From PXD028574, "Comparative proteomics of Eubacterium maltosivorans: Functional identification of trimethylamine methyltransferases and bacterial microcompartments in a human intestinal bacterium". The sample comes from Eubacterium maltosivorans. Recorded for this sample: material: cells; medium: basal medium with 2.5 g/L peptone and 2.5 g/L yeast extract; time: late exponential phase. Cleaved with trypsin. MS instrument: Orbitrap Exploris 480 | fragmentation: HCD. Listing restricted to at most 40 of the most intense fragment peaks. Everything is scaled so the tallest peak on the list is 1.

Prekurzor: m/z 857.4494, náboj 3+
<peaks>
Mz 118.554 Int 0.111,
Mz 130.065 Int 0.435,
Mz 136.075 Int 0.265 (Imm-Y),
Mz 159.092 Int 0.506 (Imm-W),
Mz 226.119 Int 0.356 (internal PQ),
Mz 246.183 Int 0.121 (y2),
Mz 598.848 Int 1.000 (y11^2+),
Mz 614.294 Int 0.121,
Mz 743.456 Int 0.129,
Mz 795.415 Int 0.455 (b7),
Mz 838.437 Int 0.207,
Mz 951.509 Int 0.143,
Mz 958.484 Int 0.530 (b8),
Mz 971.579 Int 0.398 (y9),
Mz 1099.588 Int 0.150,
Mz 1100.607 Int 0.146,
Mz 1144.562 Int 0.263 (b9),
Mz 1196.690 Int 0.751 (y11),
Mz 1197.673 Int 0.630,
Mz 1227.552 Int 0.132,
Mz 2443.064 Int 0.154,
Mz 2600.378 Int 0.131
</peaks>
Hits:
1. IMHVSNLYWTEPQIDAAEILVK (0.90)
Calculated monoisotopic mass: 2569.3250 Da
Matched intensity: 65%
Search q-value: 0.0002
Organism: Eubacterium maltosivorans
Order not shown by the fragments: I1-L7, T10-E11, P12-Q13, I14-L20, V21-K22